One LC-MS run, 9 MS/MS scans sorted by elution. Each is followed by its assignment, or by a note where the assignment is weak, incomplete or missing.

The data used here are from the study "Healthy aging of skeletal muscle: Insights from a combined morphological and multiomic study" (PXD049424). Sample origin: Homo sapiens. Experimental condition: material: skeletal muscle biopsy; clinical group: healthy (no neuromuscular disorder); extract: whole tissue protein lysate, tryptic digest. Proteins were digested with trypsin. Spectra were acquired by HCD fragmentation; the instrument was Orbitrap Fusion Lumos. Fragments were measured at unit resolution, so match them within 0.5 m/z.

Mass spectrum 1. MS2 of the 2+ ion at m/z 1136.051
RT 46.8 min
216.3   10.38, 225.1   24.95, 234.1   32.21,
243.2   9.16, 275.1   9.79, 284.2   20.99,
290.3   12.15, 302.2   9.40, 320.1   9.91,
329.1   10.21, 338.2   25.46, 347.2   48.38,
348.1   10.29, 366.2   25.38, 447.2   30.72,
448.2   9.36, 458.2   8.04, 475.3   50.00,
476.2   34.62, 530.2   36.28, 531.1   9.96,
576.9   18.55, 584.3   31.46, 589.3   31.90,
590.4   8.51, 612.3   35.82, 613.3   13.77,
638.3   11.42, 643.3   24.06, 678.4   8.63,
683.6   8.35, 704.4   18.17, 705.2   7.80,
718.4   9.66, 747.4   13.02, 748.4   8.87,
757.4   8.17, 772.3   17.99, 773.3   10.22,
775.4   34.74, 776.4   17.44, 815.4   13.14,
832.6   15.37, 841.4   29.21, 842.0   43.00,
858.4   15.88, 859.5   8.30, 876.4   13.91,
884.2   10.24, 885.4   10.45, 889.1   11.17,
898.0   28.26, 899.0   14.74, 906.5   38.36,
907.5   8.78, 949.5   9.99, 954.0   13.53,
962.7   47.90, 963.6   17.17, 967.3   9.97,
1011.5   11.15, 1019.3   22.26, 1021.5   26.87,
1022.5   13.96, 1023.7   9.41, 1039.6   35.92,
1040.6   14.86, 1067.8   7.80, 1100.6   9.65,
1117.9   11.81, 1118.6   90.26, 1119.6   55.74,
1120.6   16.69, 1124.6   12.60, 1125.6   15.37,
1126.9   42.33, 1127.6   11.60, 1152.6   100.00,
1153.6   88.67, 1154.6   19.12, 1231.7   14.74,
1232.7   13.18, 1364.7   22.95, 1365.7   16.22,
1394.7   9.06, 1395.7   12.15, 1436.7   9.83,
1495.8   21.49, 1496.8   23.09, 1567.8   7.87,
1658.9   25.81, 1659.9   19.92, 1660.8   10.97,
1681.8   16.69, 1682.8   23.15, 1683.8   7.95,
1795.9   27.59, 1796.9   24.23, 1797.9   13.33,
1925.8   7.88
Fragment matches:
m/z 234.1: y2
m/z 347.2: y3
m/z 589.3: y5
m/z 704.4: y6
m/z 906.5: y8
m/z 1118.6: y10
m/z 1394.7: y12
m/z 1495.8: y13
m/z 1658.9: y14
m/z 1795.9: y15
m/z 225.1: b2
m/z 338.2: b3
m/z 475.3: b4
m/z 612.3: b5
m/z 775.4: b6
m/z 876.4: b7
m/z 1039.6: b8
m/z 1152.6: b9
m/z 1364.7: b11
m/z 1681.8: b14
m/z 841.4: b14²⁺
m/z 962.7: b16²⁺
m/z 320.1: b3-H2O
m/z 757.4: b6-H2O
m/z 858.4: b7-H2O
m/z 447.2: a4
m/z 584.3: a5
m/z 747.4: a6
m/z 1011.5: a8
m/z 458.2: y4-H2O or b4-NH3
m/z 1021.5: y9 or b8-H2O
m/z 1231.7: y11 or b10-H2O
m/z 1126.9: p-H2O²⁺
m/z 590.4: y5+i
m/z 613.3: b5+i
m/z 705.2: y6+i
m/z 776.4: b6+i
m/z 859.5: b7-H2O+i
m/z 907.5: y8+i
m/z 1040.6: b8+i
m/z 1119.6: y10+i
m/z 1153.6: b9+i
m/z 1365.7: b11+i
m/z 1496.8: y13+i
m/z 1659.9: y14+i
m/z 1796.9: y15+i
Ranked matches:
- HSLHHYTYLPDAMDLELSK with an M+1 precursor	0.99
Monoisotopic mass: 2269.0838 Da
Bond coverage: 13 of 18
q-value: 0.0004
Precursor neutral mass: 2270.087 Da (M+1 peak)

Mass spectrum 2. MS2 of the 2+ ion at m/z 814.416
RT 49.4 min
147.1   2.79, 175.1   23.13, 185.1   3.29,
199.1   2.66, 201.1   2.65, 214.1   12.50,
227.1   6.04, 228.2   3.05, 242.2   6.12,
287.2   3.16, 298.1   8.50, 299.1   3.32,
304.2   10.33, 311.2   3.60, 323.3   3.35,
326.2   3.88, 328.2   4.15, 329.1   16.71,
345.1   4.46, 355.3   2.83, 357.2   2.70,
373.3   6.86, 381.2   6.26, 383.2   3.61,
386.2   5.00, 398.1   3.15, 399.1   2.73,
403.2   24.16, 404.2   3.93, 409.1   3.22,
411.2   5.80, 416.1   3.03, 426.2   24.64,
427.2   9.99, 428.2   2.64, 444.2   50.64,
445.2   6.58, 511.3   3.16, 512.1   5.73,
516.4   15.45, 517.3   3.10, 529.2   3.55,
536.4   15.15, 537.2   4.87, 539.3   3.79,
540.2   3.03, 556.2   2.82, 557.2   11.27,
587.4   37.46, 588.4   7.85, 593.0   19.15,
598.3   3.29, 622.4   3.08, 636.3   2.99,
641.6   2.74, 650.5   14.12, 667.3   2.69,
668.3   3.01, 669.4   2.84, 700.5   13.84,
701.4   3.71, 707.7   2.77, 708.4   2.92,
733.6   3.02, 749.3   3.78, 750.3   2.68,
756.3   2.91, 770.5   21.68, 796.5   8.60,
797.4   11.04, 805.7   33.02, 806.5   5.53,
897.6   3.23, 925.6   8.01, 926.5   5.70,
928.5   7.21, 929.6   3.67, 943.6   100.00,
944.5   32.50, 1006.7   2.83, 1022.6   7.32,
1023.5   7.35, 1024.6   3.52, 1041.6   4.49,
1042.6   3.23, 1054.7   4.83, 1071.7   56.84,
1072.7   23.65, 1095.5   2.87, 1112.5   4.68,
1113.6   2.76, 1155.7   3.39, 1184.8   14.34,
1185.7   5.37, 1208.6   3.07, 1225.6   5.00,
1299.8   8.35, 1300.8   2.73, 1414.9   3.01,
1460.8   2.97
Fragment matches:
m/z 175.1: y1
m/z 304.2: y2
m/z 403.2: y3
m/z 516.4: y4
m/z 587.4: y5
m/z 700.5: y6
m/z 943.6: y8
m/z 1071.7: y9
m/z 536.4: y9²⁺
m/z 1184.8: y10
m/z 593.0: y10²⁺
m/z 1299.8: y11
m/z 650.5: y11²⁺
m/z 1414.9: y12
m/z 214.1: b2
m/z 329.1: b3
m/z 444.2: b4
m/z 557.2: b5
m/z 928.5: b8
m/z 1041.6: b9
m/z 1112.5: b10
m/z 1225.6: b11
m/z 287.2: y2-NH3
m/z 925.6: y8-H2O
m/z 1054.7: y9-NH3
m/z 311.2: b3-H2O
m/z 426.2: b4-H2O
m/z 539.3: b5-H2O
m/z 667.3: b6-H2O
m/z 668.3: b6-NH3
m/z 797.4: b7-NH3
m/z 1023.5: b9-H2O
m/z 1095.5: b10-NH3
m/z 1208.6: b11-NH3
m/z 416.1: a4
m/z 529.2: a5
m/z 796.5: y7-H2O or b7-H2O
m/z 805.7: p-H2O²⁺
m/z 404.2: y3+i
m/z 445.2: b4+i
m/z 517.3: y4+i
m/z 588.4: y5+i
m/z 701.4: y6+i
m/z 929.6: b8+i
m/z 944.5: y8+i
m/z 1042.6: b9+i
m/z 1072.7: y9+i
m/z 1113.6: b10+i
m/z 1185.7: y10+i
m/z 1300.8: y11+i
Ranked matches:
- [Formyl]-ANDDLKENIAIVER	0.85
- none of these	0.15
Monoisotopic mass: 1626.8213 Da
Bond coverage: 11 of 13
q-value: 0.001
Precursor neutral mass: 1626.817 Da

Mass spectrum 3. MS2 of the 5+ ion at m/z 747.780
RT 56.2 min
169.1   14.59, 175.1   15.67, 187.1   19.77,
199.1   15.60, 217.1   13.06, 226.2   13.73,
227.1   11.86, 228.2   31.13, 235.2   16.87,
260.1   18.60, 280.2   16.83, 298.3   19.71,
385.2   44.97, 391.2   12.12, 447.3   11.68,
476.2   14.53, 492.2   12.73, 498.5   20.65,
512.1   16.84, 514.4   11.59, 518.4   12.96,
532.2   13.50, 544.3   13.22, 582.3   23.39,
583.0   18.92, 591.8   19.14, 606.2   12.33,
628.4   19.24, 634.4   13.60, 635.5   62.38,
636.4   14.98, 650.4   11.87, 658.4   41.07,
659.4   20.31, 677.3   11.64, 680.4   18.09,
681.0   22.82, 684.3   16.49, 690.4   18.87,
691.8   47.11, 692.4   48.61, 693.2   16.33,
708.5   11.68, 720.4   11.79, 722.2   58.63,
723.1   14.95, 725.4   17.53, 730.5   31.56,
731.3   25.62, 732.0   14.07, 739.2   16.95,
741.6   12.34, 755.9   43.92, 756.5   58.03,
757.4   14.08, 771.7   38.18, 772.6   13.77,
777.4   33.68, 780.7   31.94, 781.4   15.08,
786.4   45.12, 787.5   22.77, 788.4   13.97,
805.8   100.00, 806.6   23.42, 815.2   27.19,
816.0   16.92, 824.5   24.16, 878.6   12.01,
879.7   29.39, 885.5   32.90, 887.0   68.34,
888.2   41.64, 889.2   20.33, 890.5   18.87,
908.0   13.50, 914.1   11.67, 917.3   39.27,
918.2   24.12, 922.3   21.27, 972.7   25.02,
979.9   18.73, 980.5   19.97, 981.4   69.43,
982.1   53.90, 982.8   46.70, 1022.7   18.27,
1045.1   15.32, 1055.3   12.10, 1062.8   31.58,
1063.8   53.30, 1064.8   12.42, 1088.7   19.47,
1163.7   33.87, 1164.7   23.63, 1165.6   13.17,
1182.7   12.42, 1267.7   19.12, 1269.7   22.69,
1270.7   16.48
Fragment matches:
m/z 175.1: y1
m/z 385.2: y3
m/z 514.4: y4
m/z 658.4: y6
m/z 786.4: y7
m/z 885.5: y8
m/z 1022.7: y9
m/z 1182.7: y10
m/z 1269.7: y11
m/z 635.5: y11²⁺
m/z 755.9: y13²⁺
m/z 887.0: y15²⁺
m/z 979.9: y17²⁺
m/z 226.2: b2
m/z 684.3: b6
m/z 1163.7: b10
m/z 582.3: b10²⁺
m/z 680.4: b12²⁺
m/z 780.7: b14²⁺
m/z 917.3: b17²⁺
m/z 981.4: b18²⁺
m/z 879.7: b16-H2O²⁺
m/z 972.7: b18-H2O²⁺
m/z 659.4: y6+i
m/z 787.5: y7+i
m/z 1164.7: b10+i
m/z 1270.7: y11+i
Ranked matches:
- KPPVFDQHLTPVTVSEGEYVQLSC[Carbamidomethyl]HVQGSEPIR with an M+1 precursor	0.80
- KPPVFDQ[Deamidated]HLTPVTVSEGEYVQLSC[Carbamidomethyl]HVQGSEPIR	0.05
- none of these	0.15
Precursor neutral mass: 3733.864 Da (M+1 peak)

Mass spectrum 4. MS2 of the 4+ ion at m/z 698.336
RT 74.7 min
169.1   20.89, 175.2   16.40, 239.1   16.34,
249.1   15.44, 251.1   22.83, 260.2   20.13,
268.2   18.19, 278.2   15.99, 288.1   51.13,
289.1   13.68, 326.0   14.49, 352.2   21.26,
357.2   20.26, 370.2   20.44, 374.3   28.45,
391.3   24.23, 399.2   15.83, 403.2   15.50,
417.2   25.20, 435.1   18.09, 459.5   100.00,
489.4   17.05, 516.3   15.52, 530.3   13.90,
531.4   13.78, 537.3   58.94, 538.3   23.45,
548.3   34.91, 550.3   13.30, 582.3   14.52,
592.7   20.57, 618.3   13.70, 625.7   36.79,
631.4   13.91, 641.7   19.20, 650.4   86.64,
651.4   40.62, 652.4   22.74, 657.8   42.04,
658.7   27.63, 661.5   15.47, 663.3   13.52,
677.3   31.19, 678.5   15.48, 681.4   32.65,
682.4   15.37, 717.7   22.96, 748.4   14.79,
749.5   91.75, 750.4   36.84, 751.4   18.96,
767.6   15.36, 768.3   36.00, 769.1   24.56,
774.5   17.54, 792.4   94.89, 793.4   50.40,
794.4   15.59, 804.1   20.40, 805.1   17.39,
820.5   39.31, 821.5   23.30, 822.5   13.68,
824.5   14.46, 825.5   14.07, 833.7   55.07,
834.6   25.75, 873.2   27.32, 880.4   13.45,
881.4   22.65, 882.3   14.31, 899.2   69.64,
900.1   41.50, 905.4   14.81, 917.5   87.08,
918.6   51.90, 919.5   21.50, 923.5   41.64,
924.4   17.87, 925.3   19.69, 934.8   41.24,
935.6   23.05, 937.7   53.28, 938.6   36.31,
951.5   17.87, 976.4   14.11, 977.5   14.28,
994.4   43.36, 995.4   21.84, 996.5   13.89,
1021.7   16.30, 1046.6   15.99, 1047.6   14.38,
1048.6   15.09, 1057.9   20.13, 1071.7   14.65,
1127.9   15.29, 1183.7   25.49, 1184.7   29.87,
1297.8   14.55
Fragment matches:
m/z 260.2: y2
m/z 374.3: y3
m/z 537.3: y4
m/z 650.4: y5
m/z 749.5: y6
m/z 820.5: y7
m/z 917.5: y8
m/z 459.5: y8²⁺
m/z 1046.6: y9
m/z 1183.7: y10
m/z 717.7: y12²⁺
m/z 768.3: y13²⁺
m/z 833.7: y14²⁺
m/z 899.2: y15²⁺
m/z 934.8: y16²⁺
m/z 435.1: b3
m/z 548.3: b4
m/z 677.3: b5
m/z 792.4: b6
m/z 923.5: b7
m/z 994.4: b8
m/z 873.2: b14²⁺
m/z 937.7: b15²⁺
m/z 625.7: b15³⁺
m/z 657.8: b16³⁺
m/z 1021.7: b17²⁺
m/z 681.4: b17³⁺
m/z 357.2: y3-NH3
m/z 417.2: b3-H2O
m/z 530.3: b4-H2O
m/z 905.4: b7-H2O
m/z 976.4: b8-H2O
m/z 538.3: y4+i
m/z 651.4: y5+i
m/z 678.5: b5+i
m/z 750.4: y6+i
m/z 793.4: b6+i
m/z 821.5: y7+i
m/z 918.6: y8+i
m/z 924.4: b7+i
m/z 995.4: b8+i
Ranked matches:
- [Formyl]-YDKIEDMAMMTHLHEPAVLYNLK	0.25
- none of these	0.75
Precursor neutral mass: 2789.315 Da

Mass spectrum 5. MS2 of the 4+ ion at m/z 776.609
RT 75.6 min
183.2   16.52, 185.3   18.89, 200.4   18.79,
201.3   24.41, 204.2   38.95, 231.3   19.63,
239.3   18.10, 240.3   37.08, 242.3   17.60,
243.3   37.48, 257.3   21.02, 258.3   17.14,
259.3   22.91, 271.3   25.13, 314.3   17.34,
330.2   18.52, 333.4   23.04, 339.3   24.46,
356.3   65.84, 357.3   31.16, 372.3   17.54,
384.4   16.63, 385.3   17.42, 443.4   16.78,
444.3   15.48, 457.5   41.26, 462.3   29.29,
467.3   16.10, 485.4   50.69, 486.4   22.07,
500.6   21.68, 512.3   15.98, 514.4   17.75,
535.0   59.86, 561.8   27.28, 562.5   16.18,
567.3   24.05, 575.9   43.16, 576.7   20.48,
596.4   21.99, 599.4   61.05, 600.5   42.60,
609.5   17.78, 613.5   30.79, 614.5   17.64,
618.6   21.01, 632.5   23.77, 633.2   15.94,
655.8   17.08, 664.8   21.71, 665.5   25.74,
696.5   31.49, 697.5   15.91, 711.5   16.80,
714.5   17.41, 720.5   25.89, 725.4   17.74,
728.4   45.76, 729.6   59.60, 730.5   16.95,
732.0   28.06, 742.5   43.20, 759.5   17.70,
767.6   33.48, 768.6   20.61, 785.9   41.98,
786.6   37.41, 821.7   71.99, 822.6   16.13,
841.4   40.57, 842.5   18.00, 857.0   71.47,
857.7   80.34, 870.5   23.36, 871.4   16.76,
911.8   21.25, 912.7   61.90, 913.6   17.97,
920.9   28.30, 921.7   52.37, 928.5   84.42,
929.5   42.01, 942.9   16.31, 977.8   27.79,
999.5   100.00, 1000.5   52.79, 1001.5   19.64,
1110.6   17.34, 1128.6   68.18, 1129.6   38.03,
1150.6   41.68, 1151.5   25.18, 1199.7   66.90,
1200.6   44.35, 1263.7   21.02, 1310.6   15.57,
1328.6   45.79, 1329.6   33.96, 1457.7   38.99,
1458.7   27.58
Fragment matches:
m/z 204.2: y2
m/z 333.4: y3
m/z 462.3: y4
m/z 599.4: y5
m/z 728.4: y6
m/z 841.4: y7
m/z 928.5: y8
m/z 999.5: y9
m/z 1128.6: y10
m/z 1199.7: y11
m/z 1328.6: y12
m/z 1457.7: y13
m/z 729.6: y13²⁺
m/z 785.9: y14²⁺
m/z 821.7: y15²⁺
m/z 857.0: y16²⁺
m/z 920.9: y17²⁺
m/z 977.8: y18²⁺
m/z 257.3: b2
m/z 356.3: b3
m/z 485.4: b4
m/z 243.3: b4²⁺
m/z 613.5: b5
m/z 742.5: b6
m/z 870.5: b7
m/z 1150.6: b9
m/z 575.9: b9²⁺
m/z 1263.7: b10
m/z 632.5: b10²⁺
m/z 696.5: b11²⁺
m/z 732.0: b12²⁺
m/z 767.6: b13²⁺
m/z 1110.6: y10-H2O
m/z 239.3: b2-H2O
m/z 240.3: b2-NH3
m/z 339.3: b3-NH3
m/z 467.3: b4-H2O
m/z 596.4: b5-NH3
m/z 725.4: b6-NH3
m/z 714.5: a6
m/z 486.4: b4+i
m/z 842.5: y7+i
m/z 871.4: b7+i
m/z 929.5: y8+i
m/z 1000.5: y9+i
m/z 1129.6: y10+i
m/z 1151.5: b9+i
m/z 1200.6: y11+i
m/z 1329.6: y12+i
m/z 1458.7: y13+i
Ranked matches:
- KQVEQEKC[Trioxidation]ELQAALEEAEASLEHEEGK	0.45
- KQVEQEKC[Trioxidation]EIQAALEEAEASLEHEEGK	0.45
Precursor neutral mass: 3102.407 Da

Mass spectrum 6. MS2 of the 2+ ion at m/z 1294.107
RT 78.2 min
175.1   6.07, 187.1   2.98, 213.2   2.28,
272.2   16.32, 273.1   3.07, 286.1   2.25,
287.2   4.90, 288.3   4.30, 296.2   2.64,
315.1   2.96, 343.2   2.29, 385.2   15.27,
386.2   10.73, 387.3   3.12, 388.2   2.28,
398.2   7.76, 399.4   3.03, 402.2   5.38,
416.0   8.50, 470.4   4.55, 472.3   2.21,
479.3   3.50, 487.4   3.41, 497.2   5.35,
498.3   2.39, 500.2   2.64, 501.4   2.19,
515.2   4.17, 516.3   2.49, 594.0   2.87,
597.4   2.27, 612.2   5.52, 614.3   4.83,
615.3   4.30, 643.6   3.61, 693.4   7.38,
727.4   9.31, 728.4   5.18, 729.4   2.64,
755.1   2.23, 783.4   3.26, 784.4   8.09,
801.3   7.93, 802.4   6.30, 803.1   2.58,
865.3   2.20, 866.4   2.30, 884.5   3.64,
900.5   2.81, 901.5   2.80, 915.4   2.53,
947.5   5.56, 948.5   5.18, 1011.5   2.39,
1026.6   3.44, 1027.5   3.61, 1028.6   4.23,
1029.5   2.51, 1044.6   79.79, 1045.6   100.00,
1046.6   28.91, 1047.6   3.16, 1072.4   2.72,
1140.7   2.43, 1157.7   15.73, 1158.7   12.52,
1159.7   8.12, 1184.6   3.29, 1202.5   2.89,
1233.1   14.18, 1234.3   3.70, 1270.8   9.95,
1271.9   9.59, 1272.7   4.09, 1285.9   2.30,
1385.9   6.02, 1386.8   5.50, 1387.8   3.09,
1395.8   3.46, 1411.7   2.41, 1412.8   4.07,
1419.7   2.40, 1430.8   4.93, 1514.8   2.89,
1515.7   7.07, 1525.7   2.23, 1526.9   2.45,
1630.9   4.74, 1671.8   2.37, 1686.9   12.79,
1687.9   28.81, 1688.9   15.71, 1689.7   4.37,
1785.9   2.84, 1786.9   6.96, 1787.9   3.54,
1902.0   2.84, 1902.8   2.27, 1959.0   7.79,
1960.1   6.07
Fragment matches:
m/z 175.1: y1
m/z 272.2: y2
m/z 385.2: y3
m/z 500.2: y4
m/z 615.3: y5
m/z 728.4: y6
m/z 948.5: y8
m/z 1045.6: y9
m/z 1515.7: y13
m/z 1630.9: y14
m/z 1687.9: y15
m/z 1786.9: y16
m/z 1902.0: y17
m/z 1959.0: y18
m/z 287.2: b4
m/z 416.0: b5
m/z 515.2: b6
m/z 801.3: b9
m/z 900.5: b10
m/z 1072.4: b12
m/z 597.4: y5-H2O
m/z 1027.5: y9-H2O
m/z 1140.7: y10-H2O
m/z 398.2: b5-H2O
m/z 497.2: b6-H2O
m/z 612.2: b7-NH3
m/z 783.4: b9-H2O
m/z 784.4: b9-NH3
m/z 1184.6: b13-NH3
m/z 1411.7: b15-H2O
m/z 1525.7: b16-NH3
m/z 729.4: y6+i
m/z 1046.6: y9+i
m/z 1526.9: b16-NH3+i
m/z 1688.9: y15+i
m/z 1787.9: y16+i
m/z 1902.8: y17+i
m/z 1960.1: y18+i
Ranked matches:
- TGAGEVNGDVGDEDLLPGYLN[Deamidated]DIPR	0.35
- none of these	0.65
Precursor neutral mass: 2586.199 Da

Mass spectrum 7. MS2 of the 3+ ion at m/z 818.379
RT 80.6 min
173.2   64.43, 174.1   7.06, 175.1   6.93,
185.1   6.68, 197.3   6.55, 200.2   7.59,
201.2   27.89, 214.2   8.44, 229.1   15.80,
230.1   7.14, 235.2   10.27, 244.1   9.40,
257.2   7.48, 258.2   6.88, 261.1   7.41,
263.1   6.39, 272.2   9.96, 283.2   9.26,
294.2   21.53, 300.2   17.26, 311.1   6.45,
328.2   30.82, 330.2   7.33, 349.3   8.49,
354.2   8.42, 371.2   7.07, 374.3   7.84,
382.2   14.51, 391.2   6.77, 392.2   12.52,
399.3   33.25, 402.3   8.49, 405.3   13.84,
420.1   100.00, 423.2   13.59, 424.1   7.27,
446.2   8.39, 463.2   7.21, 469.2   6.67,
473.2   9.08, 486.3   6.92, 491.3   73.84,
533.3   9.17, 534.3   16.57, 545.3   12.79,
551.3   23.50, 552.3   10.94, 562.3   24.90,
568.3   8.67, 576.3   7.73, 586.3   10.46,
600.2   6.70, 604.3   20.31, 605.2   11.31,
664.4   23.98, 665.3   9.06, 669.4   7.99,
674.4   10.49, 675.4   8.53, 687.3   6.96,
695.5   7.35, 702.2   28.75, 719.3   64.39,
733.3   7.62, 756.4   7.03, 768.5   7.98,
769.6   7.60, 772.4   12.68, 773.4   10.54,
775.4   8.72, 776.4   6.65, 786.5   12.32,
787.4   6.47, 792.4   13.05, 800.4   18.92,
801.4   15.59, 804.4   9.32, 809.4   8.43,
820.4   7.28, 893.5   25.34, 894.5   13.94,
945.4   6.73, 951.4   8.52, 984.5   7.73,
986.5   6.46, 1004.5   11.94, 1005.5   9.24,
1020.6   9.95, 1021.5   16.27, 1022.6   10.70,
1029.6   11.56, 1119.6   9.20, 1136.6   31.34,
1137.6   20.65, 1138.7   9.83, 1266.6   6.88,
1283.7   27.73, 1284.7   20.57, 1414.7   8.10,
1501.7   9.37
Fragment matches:
m/z 294.2: y2
m/z 423.2: y3
m/z 551.3: y4
m/z 664.4: y5
m/z 792.4: y6
m/z 893.5: y7
m/z 1022.6: y8
m/z 1137.6: y9
m/z 1284.7: y10
m/z 201.2: b2
m/z 330.2: b3
m/z 804.4: b9
m/z 951.4: b10
m/z 405.3: y3-H2O
m/z 533.3: y4-H2O
m/z 534.3: y4-NH3
m/z 1004.5: y8-H2O
m/z 1119.6: y9-H2O
m/z 1266.6: y10-H2O
m/z 687.3: b8-H2O
m/z 786.5: b9-H2O
m/z 576.3: b12-H2O²⁺
m/z 173.2: a2
m/z 552.3: y4+i
m/z 665.3: y5+i
m/z 787.4: b9-H2O+i
m/z 894.5: y7+i
m/z 1138.7: y9+i
Ranked matches:
- TVEGGSSSVFSMFDQ[Deamidated]TQIQEFK	0.55
- TVEGGSSSVFSMFDQTQIQEFK with an M+1 precursor	0.30
- none of these	0.15
Precursor neutral mass: 2452.115 Da

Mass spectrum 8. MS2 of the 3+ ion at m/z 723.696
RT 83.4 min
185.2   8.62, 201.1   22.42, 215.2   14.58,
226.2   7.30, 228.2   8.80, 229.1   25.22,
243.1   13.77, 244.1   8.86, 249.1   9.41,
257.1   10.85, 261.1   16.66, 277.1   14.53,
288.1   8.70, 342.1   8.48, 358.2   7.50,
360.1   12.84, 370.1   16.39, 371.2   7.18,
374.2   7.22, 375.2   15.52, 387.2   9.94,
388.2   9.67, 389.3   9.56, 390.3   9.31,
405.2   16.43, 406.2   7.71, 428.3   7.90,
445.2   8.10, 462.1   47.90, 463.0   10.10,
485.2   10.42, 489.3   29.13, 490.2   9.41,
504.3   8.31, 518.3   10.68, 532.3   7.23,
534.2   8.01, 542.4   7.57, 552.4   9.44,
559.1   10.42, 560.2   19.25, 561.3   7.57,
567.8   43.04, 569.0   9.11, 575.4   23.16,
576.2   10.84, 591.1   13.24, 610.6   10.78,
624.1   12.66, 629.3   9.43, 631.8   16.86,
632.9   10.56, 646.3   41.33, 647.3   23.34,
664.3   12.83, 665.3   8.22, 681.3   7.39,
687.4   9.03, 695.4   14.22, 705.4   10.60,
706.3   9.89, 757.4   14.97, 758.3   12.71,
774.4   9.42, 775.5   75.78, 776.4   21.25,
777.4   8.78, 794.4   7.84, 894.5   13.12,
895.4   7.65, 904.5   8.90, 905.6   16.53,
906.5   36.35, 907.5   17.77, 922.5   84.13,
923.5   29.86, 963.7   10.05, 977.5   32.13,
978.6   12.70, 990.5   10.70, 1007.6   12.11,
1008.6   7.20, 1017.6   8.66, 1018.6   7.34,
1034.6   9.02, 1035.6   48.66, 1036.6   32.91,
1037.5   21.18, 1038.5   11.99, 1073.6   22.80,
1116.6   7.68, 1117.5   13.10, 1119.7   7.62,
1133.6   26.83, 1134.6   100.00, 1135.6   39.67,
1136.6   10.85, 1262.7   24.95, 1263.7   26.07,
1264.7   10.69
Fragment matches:
m/z 261.1: y2
m/z 375.2: y3
m/z 462.1: y4
m/z 575.4: y5
m/z 646.3: y6
m/z 906.5: y8
m/z 1134.6: y10
m/z 567.8: y10²⁺
m/z 922.5: b7
m/z 1035.6: b8
m/z 1263.7: b10
m/z 243.1: y2-H2O
m/z 358.2: y3-NH3
m/z 445.2: y4-NH3
m/z 1116.6: y10-H2O
m/z 904.5: b7-H2O
m/z 894.5: a7
m/z 1007.6: a8
m/z 518.3: b4 or b8²⁺
m/z 629.3: b5-H2O or y6-NH3
m/z 757.4: b6-H2O or y7-H2O
m/z 775.5: y7 or b6
m/z 463.0: y4+i
m/z 576.2: y5+i
m/z 907.5: y8+i
m/z 923.5: b7+i
m/z 1036.6: b8+i
m/z 1135.6: y10+i
m/z 1264.7: b10+i
Ranked matches:
- KIEFEQFLPMMQ[Deamidated]AISNNK	0.95
Monoisotopic mass: 2168.0646 Da
Bond coverage: 8 of 17
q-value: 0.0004
Precursor neutral mass: 2168.066 Da

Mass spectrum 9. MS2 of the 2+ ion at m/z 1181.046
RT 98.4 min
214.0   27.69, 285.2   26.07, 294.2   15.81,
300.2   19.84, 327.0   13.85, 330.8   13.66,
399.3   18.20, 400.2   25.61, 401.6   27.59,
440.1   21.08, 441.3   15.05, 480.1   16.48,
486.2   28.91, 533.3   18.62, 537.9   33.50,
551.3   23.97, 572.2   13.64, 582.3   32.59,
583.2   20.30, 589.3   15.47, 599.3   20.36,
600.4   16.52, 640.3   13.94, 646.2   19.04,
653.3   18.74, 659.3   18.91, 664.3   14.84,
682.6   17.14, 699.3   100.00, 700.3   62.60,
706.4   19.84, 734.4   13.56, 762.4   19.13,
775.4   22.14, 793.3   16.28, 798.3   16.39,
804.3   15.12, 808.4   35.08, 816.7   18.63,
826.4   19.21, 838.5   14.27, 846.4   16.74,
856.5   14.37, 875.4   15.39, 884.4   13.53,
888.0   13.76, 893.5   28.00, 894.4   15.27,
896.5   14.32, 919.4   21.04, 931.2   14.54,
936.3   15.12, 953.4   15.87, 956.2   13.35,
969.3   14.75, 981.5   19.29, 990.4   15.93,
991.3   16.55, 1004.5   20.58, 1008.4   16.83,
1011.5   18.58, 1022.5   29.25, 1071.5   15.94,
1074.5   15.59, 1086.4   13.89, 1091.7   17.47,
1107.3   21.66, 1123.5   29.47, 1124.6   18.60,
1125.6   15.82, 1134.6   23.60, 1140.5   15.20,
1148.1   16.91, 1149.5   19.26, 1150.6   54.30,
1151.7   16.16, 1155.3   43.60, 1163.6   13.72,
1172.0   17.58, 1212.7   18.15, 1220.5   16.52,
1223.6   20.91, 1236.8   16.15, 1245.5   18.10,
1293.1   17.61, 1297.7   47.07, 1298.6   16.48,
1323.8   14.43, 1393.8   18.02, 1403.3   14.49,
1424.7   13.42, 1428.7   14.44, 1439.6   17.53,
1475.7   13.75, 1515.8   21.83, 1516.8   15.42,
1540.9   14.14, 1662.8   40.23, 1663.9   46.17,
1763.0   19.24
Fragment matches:
m/z 294.2: y2
m/z 551.3: y4
m/z 664.3: y5
m/z 893.5: y7
m/z 1150.6: y9
m/z 1297.7: y10
m/z 1428.7: y11
m/z 1515.8: y12
m/z 1662.8: y13
m/z 1074.5: y18²⁺
m/z 214.0: b3
m/z 285.2: b4
m/z 399.3: b5
m/z 486.2: b6
m/z 699.3: b8
m/z 846.4: b9
m/z 533.3: y4-H2O
m/z 775.4: y6-NH3
m/z 875.4: y7-H2O
m/z 1004.5: y8-NH3
m/z 582.3: b7-H2O
m/z 572.2: a7
m/z 1172.0: p-H2O²⁺
m/z 894.4: y7+i
m/z 1151.7: y9+i
m/z 1298.6: y10+i
m/z 1516.8: y12+i
m/z 1663.9: y13+i
Ranked matches:
- [Formyl]-AGGANSNVFSMFEQTQIQEFK	0.90
Monoisotopic mass: 2360.0743 Da
Bond coverage: 13 of 20
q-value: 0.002
Precursor neutral mass: 2360.077 Da